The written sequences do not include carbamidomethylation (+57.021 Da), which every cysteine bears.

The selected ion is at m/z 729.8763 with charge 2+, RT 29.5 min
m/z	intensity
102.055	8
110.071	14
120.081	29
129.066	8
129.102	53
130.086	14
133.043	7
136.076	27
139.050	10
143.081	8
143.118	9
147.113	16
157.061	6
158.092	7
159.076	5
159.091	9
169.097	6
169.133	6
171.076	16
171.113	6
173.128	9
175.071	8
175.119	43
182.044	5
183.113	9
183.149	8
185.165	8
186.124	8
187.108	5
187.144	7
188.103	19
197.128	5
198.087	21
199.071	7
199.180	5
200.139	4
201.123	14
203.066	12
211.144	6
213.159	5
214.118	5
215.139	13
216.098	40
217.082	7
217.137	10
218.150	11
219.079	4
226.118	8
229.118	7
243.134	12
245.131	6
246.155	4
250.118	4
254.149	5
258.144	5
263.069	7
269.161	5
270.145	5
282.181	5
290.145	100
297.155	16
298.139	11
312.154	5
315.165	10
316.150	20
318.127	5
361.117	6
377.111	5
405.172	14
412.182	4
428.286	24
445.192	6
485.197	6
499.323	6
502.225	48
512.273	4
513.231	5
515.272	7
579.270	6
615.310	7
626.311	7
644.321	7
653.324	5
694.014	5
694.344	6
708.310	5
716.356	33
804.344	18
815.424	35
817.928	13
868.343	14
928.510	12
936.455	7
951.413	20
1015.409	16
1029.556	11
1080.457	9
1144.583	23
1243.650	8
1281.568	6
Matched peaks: 158.092 y1-NH3 | 173.128 int TV-CO | 175.119 y1 | 183.113 int TV-H2O | 183.149 int IP-CO | 185.165 int LV-CO | 187.144 int TL-CO | 188.103 a2 | 197.128 int TL-H2O | 198.087 b2-H2O | 199.071 b2-NH3 | 201.123 int TV | 211.144 int IP | 213.159 int LV | 215.139 int TL | 216.098 b2 | 217.082 int DT | 290.145 y2 | 297.155 b3-H2O | 298.139 b3-NH3 | 315.165 b3 | 316.150 int TVD | 405.172 y3 | 412.182 b4-H2O | 485.197 y4-NH3 | 502.225 y4 | 513.231 b5-H2O | 615.310 y5 | 626.311 b6-H2O | 644.321 b6 | 716.356 y6 | 815.424 y7 | 928.510 y8 | 1029.556 y9 | 1144.583 y10 | 1243.650 y11
Call: NTVDTLVTIPN(+0.98)DR (confidence 99%)
Formula: C61H103N17O24
Precursor mass error: +1.3 ppm
Protein match: Cell division protein FtsZ (ftsZ, A3DCK4)
Taxon: Acetivibrio thermocellus
Stretches of unproven order: N1-T2

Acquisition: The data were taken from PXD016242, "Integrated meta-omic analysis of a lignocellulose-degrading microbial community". Protease used: trypsin. The spectra come from Q Exactive, and fragmentation was by HCD.